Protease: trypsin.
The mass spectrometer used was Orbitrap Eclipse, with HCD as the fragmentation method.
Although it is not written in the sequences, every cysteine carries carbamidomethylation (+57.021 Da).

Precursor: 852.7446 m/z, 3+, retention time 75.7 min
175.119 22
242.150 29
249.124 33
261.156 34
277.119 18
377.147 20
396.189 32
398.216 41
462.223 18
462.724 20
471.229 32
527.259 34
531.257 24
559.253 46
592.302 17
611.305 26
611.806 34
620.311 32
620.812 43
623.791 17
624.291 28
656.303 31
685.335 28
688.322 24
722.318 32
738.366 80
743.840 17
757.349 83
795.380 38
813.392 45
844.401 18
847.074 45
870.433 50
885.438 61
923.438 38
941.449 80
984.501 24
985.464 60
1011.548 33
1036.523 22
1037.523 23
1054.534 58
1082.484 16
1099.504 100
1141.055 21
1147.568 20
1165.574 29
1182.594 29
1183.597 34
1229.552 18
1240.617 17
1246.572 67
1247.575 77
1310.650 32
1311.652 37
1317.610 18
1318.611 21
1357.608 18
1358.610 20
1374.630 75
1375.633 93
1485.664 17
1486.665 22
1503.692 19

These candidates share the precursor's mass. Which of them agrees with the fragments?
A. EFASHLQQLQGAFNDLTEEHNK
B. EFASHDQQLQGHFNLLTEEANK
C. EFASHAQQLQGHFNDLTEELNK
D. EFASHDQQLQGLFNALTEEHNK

Candidate A: EFASHLQQLQGAFNDLTEEHNK.

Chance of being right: 99%
Annotation:
242.150,internal LQ
249.124,a2+
261.156,y2+
277.119,b2+
377.147,internal FND
398.216,y3+
462.223,b8-H2O++
462.724,b8-H2O++ isotope
471.229,b8++
527.259,y4+
611.305,b11-H2O++
611.806,b11-H2O++ isotope
620.311,b11++
620.812,b11++ isotope
623.791,y10++
656.303,y5+
685.335,b6+
757.349,y6+
795.380,b7-H2O+
813.392,b7+
847.074,precursor-NH3+++
870.433,y7+
923.438,b8-H2O+
941.449,b8+
985.464,y8+
1036.523,b9-H2O+
1037.523,b9-H2O+ isotope
1054.534,b9+
1082.484,y9-NH3+
1099.504,y9+
1165.574,b10-NH3+
1182.594,b10+
1183.597,b10+ isotope
1229.552,y10-NH3+
1246.572,y10+
1247.575,y10+ isotope
1310.650,b12+
1311.652,b12+ isotope
1317.610,y11+
1318.611,y11+ isotope
1357.608,y12-NH3+
1358.610,y12-NH3+ isotope
1374.630,y12+
1375.633,y12+ isotope
1485.664,y13-NH3+
1486.665,y13-NH3+ isotope